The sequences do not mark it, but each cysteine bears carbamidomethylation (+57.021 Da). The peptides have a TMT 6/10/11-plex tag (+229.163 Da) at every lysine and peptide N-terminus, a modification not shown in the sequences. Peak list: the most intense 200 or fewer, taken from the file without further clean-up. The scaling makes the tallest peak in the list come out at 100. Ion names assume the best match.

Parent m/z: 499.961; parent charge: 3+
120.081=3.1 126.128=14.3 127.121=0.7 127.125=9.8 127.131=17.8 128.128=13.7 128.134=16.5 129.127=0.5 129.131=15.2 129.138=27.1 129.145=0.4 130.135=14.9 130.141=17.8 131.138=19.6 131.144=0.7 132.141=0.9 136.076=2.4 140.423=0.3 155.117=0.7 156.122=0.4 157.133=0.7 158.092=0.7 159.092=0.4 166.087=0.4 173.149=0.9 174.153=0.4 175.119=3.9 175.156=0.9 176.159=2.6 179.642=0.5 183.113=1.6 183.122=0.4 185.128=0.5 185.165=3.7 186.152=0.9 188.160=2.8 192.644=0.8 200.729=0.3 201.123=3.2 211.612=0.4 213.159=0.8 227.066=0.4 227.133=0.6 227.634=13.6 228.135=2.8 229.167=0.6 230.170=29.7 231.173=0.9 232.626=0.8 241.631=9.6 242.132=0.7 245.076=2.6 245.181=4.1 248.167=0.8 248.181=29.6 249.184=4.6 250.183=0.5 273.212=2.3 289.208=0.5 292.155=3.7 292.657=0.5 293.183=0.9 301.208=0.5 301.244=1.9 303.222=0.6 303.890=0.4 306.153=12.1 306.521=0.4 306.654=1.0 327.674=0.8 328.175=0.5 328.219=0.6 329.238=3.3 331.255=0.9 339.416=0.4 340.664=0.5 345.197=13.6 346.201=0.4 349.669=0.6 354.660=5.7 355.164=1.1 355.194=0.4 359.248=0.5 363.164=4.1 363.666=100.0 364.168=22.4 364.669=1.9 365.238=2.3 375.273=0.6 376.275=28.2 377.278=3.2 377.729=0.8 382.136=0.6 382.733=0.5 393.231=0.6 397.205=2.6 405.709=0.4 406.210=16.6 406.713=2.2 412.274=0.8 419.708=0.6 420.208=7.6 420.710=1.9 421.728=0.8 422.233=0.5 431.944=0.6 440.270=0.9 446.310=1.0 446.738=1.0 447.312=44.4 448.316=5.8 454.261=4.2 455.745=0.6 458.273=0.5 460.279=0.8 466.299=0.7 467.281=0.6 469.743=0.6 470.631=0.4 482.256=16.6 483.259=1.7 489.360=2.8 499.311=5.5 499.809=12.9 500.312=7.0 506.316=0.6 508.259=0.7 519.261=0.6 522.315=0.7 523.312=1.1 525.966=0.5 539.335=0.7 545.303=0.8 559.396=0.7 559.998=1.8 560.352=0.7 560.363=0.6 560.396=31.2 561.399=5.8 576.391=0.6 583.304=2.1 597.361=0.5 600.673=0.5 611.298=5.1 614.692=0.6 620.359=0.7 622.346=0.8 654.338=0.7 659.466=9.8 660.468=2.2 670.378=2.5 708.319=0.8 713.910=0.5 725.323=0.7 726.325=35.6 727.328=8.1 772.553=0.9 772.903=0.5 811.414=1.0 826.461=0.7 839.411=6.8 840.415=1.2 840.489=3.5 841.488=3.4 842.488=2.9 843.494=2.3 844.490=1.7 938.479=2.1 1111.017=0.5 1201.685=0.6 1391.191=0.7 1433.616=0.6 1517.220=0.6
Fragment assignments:
376.275: y1
447.312: y2
560.396: y3
659.466: y4
772.553: y5
345.197: b1
482.256: b2
241.631: b2^2+
611.298: b3
306.153: b3^2+
726.325: b4
363.666: b4^2+
839.411: b5
420.208: b5^2+
938.479: b6
469.743: b6^2+
359.248: y1-NH3
232.626: b2-H2O^2+
708.319: b4-H2O
354.660: b4-H2O^2+
454.261: a2
583.304: a3
811.414: a5
157.133: internal-IA-CO
185.128: internal-IA
185.165: internal-IV-CO
213.159: internal-IV
227.066: internal-EN[+0.9840]-H2O
245.076: internal-EN[+0.9840]
382.136: internal-HEN[+0.9840]
230.170: cleaved tag
126.128: tag reporter
127.121: tag reporter
127.125: tag reporter
127.131: tag reporter
128.128: tag reporter
128.134: tag reporter
129.127: tag reporter
129.131: tag reporter
129.138: tag reporter
129.145: tag reporter
130.135: tag reporter
130.141: tag reporter
131.138: tag reporter
131.144: tag reporter
132.141: tag reporter iso1
231.173: cleaved tag iso1
242.132: b2^2+ iso1
306.654: b3^2+ iso1
346.201: b1 iso1
355.164: b4-H2O^2+ iso1
364.168: b4^2+ iso1
364.669: b4^2+ iso2
377.278: y1 iso1
420.710: b5^2+ iso1
448.316: y2 iso1
483.259: b2 iso1
561.399: y3 iso1
660.468: y4 iso1
727.328: b4 iso1
840.415: b5 iso1
Candidates, best first:
#1 DHEN[+0.9840]IVIAK 0.99
PTMs: deamidation on N4 | Molecular formula: C61[13C]8H114N14[15N]2O20 | Theoretical neutral mass: 1496.8604 Da | Protein: Protein disulfide-isomerase (P4HB, P07237) | Precursor neutral mass: 1496.861 Da

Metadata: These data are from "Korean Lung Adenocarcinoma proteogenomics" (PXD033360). Sample origin: Homo sapiens. Sample details: material: lung tissue; clinical group: never-smoker lung adenocarcinoma without EGFR or ALK alteration; extract: tryptic peptides, high-pH reversed-phase fraction, global proteome; fraction: 23. Protease for the digest: trypsin. Instrument: Q Exactive, HCD.